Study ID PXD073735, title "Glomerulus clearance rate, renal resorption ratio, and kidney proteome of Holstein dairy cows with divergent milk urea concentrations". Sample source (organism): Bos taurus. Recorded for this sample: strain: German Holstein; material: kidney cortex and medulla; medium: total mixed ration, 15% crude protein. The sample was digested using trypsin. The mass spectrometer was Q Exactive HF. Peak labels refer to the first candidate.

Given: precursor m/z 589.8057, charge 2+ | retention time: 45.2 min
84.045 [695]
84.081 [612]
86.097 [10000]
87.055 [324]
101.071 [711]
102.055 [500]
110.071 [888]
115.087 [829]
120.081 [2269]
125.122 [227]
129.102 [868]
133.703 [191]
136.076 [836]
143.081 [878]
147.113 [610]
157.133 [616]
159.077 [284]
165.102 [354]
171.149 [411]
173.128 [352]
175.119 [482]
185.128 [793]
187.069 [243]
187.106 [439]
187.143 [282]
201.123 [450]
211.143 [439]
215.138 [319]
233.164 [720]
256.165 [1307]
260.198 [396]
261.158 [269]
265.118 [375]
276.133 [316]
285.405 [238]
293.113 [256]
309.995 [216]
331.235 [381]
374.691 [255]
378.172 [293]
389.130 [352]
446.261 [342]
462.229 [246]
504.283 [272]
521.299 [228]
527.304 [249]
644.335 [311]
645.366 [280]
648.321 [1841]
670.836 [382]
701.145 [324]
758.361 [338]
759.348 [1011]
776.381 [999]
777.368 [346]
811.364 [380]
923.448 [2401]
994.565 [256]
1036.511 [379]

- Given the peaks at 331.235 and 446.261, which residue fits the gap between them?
  The step is 115.026; aspartate (D) has residue mass 115.027 and matches it.

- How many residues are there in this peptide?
  Peptide length = 11 residues.

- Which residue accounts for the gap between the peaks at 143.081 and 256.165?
  With a residue mass of 113.084, leucine or isoleucine (L/I) matches the gap of 113.084.

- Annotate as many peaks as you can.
  147.113 -> y1 +K | 260.198 -> y2 +L | 331.235 -> y3 +A | 446.261 -> y4 +D | 648.321 -> y6 +SD | 776.381 -> y7 +Q | 923.448 -> y8 +F | 462.229 -> y8^2 | 143.081 -> b2 +AA | 256.165 -> b3 +I | 129.102 -> y1-H2O | 758.361 -> y7-H2O | 759.348 -> y7-NH3 | 115.087 -> a2 | 157.133 -> AI-CO internal | 185.128 -> AI internal | 233.164 -> IF-CO internal | 261.158 -> IF internal | 276.133 -> FQ internal | 389.130 -> SDDA internal | 84.045 -> immonium Q-NH3 | 84.081 -> immonium K-NH3 | 86.097 -> immonium L/I | 101.071 -> immonium Q | 120.081 -> immonium F

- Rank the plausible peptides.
  AAIFQSDDALK - 0.99

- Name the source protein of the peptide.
  Solute carrier family 12 member 6 (SLC12A6, F1N2X1), residues 299 to 309.

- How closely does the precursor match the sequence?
  theoretical_mz=589.8062; error=-0.9 ppm.